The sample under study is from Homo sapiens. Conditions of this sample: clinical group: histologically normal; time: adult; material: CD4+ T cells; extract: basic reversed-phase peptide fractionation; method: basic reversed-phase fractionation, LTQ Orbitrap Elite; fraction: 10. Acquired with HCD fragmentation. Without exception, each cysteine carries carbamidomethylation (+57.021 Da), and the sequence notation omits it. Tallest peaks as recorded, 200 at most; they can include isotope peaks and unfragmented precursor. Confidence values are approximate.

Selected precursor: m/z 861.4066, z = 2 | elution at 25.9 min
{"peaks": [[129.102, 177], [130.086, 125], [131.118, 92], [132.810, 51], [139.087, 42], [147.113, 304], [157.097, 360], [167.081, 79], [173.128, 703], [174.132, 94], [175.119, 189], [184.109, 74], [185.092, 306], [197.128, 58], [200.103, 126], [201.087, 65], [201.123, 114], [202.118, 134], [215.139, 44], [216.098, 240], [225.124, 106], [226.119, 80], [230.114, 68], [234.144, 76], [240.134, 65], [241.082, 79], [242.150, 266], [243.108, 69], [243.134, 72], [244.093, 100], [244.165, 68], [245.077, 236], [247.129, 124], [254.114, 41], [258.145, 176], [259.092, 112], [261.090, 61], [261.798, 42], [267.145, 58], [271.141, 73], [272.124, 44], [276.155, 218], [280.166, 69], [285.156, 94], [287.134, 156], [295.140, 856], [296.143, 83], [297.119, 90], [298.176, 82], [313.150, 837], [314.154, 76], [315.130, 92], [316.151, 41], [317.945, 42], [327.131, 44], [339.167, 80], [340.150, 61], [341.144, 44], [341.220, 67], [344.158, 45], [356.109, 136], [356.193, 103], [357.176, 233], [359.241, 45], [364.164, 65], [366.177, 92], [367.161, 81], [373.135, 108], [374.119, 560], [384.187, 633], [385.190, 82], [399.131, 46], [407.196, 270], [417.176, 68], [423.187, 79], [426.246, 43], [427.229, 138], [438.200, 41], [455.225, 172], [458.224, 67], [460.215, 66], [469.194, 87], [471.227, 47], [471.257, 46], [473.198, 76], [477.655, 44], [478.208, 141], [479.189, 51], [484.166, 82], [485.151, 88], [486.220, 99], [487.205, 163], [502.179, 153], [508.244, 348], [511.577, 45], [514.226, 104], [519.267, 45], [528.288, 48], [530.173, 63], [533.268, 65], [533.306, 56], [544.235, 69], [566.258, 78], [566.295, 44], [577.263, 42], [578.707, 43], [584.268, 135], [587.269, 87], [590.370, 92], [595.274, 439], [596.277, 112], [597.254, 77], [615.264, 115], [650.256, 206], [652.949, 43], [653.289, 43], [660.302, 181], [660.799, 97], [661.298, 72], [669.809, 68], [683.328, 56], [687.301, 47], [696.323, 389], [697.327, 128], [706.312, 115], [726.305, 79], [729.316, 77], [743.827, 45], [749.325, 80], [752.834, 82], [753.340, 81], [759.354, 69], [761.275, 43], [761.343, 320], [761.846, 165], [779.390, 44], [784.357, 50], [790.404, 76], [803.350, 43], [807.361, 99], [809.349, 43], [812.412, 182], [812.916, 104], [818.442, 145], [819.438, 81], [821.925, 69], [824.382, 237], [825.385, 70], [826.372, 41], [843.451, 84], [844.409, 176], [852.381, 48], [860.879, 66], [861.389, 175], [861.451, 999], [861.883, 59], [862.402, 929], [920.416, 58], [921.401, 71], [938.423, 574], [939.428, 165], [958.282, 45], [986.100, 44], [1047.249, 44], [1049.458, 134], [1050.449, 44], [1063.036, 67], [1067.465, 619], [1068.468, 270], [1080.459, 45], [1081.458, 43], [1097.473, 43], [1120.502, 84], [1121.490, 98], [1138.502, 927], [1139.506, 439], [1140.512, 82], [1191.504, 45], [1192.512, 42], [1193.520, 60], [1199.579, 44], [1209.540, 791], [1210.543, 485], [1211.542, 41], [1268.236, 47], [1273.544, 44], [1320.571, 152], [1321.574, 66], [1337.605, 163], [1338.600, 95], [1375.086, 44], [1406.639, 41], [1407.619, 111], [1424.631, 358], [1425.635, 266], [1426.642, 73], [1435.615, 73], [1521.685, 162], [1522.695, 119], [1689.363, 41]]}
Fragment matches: 147.11 y1 +K | 276.16 y2 +E | 407.20 y3 +M | 508.24 y4 +T | 595.27 y5 +S | 696.32 y6 +T | 824.38 y7 +Q | 938.42 y8 +N | 1067.47 y9 +E | 1138.50 y10 +A | 1209.54 y11 +A | 1337.61 y12 +Q | 1424.63 y13 +S | 1521.69 y14 +P | 761.34 y14²⁺ | 201.12 b2 +SL | 298.18 b3 +P | 129.10 y1-H2O | 130.09 y1-NH3 | 258.15 y2-H2O | 577.26 y5-H2O | 807.36 y7-NH3 | 920.42 y8-H2O | 921.40 y8-NH3 | 1049.46 y9-H2O | 1120.50 y10-H2O | 1320.57 y12-NH3 | 660.30 y12-H2O²⁺ | 752.83 y14-NH3²⁺ | 280.17 b3-H2O | 566.30 b6-H2O | 173.13 a2 | 157.10 PS-CO internal | 167.08 PS-H2O internal | 185.09 PS internal | 200.10 QA internal | 201.09 AE internal | 202.12 QT-CO internal | 216.10 SQ internal | 230.11 QT internal | 243.11 NQ internal | 244.09 EN internal | 254.11 AAE-H2O internal | 261.09 ME internal | 271.14 QAA internal | 272.12 AAE internal | 287.13 SQA internal | 295.14 PSQ-H2O internal | 297.12 AEN-H2O internal | 313.15 PSQ internal | 315.13 AEN internal | 344.16 NQT internal | 384.19 PSQA internal | 455.23 PSQAA internal | 473.20 ENQT internal | 584.27 PSQAAE internal | 174.13 a2 13C | 296.14 PSQ-H2O internal 13C | 314.15 PSQ internal 13C | 385.19 PSQA internal 13C | 596.28 y5 13C | 660.80 y12-H2O²⁺ 13C | 661.30 y12-H2O²⁺ 13C2 | 697.33 y6 13C | 753.34 y14-NH3²⁺ 13C | 761.85 y14²⁺ 13C | 825.39 y7 13C | 939.43 y8 13C | 1068.47 y9 13C | 1139.51 y10 13C | 1140.51 y10 13C2 | 1210.54 y11 13C | 1211.54 y11 13C2 | 1321.57 y12-NH3 13C | 1338.60 y12 13C | 1425.64 y13 13C | 1426.64 y13 13C2 | 1522.70 y14 13C
Peptide call: SLPSQAAENQTSTMEK - almost certain, 99%
Theoretical neutral mass: 1720.7938 Da | Precursor mass error: +2.8 ppm | From protein: XIAP-associated factor 1 (XAF1, Q6GPH4) | Residues: 193-208 | Observed mass: 1720.799 Da